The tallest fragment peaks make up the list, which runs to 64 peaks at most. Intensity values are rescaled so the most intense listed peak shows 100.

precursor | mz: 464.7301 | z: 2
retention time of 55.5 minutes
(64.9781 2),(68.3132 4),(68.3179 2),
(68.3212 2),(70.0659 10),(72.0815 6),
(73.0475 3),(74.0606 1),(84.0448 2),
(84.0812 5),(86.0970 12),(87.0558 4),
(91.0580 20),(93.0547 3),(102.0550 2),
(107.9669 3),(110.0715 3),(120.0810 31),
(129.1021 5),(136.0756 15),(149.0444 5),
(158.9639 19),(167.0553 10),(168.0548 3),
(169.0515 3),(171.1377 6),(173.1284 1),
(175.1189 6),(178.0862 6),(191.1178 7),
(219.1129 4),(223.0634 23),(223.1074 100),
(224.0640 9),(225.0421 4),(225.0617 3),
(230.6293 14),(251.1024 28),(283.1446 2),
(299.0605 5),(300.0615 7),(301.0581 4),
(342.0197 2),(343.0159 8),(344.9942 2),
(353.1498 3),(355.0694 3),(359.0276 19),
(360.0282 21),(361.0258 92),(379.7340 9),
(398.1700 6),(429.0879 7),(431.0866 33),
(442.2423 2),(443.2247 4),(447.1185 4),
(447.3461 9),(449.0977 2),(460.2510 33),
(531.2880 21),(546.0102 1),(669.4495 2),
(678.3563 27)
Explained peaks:
| m/z | ion |
|---|---|
| 70.0659 | P immonium |
| 74.0606 | T immonium |
| 120.0810 | F immonium |
| 136.0756 | Y immonium |
| 175.1189 | y1 |
| 191.1178 | int(FA-CO) |
| 219.1129 | int(FA) |
| 223.1074 | a2 |
| 230.6293 | y4++ |
| 251.1024 | b2 |
| 398.1700 | b3 |
| 442.2423 | y4-H2O |
| 443.2247 | y4-NH3 |
| 460.2510 | y4 |
| 531.2880 | y5 |
| 678.3563 | y6 |
Interpretation: SYFAPTSR 95%
Modifications: none; Formula: C42H61N11O13; Calculated monoisotopic mass: 927.4450 Da; Precursor mass error: +0.7 ppm; Intensity explained: 43%; Cleavages seen: 4 of 7; Precursor neutral mass: 927.446 Da; Termini: one end was not made by the enzyme; Residues whose order the peaks leave open: S1-Y2, P5-S7

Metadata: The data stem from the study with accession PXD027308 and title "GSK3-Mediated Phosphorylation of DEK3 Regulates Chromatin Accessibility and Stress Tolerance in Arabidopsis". This one is from Arabidopsis thaliana. The sample: material: seedling nuclei; time: 10 days old; genotype: DEK3 T313D-GFP (phospho-mimic); treatment: GFP immunoprecipitation; extract: anti-GFP pull-down of cross-linked nuclear extract. Digestion: trypsin. Instrument and fragmentation method: Q Exactive, HCD.